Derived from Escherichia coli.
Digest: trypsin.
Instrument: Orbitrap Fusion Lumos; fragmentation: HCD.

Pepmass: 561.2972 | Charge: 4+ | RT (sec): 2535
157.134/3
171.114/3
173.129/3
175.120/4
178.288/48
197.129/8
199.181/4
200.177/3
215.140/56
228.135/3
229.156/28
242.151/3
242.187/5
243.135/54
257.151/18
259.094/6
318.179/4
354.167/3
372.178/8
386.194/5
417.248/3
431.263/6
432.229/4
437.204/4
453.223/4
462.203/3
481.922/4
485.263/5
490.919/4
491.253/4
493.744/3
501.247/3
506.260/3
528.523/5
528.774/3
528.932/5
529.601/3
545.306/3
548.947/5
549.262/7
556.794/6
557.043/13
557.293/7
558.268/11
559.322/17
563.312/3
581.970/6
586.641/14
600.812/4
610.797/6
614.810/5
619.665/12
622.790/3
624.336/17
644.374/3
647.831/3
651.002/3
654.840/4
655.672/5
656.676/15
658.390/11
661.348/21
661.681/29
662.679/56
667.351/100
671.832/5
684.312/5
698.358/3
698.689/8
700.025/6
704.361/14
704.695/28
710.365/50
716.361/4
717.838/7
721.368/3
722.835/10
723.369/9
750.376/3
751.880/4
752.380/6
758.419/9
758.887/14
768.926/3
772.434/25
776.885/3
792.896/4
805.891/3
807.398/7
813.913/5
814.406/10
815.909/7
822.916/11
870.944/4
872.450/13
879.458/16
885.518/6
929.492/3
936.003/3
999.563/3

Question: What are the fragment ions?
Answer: y1 (175.120); y2 (318.179); y3 (431.263); y4 (559.322); y5 (658.390); y6 (772.434); y7 (885.518); y8 (999.563); y11++ (654.840); y12++ (723.369); y13++ (758.887); y13+++ (506.260); y14++ (822.916); y14+++ (548.947); y15++ (879.458); y15+++ (586.641); y16++ (936.003); y16+++ (624.336); y17+++ (667.351); y18+++ (710.365); b2 (243.135); b3 (372.178); b4 (485.263); b12+++ (453.223); b13+++ (490.919); b14++ (792.896); b14+++ (528.932); y13-NH3++ (750.376); y14-H2O++ (813.913); y14-NH3++ (814.406); y15-NH3++ (870.944); b3-H2O (354.167); a2 (215.140); precursor-H2O++++ (556.794); precursor-NH3++++ (557.043); int NL (228.135); int LE(me)-CO (229.156); int IQ (242.151); int LE(me) (257.151); int EE (259.094); b13+++ M+1 (491.253); precursor-NH3++++ M+1 (557.293)

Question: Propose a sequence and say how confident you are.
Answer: LEEIIQAHDGHNLNVQLE(me)R (confidence 90%)

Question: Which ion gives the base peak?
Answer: The signal at m/z 667.351 is annotated y17+++: the last 17 residues (EIIQAHDGHNLNVQLER), charge 3+.

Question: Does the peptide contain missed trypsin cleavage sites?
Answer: No missed cleavages.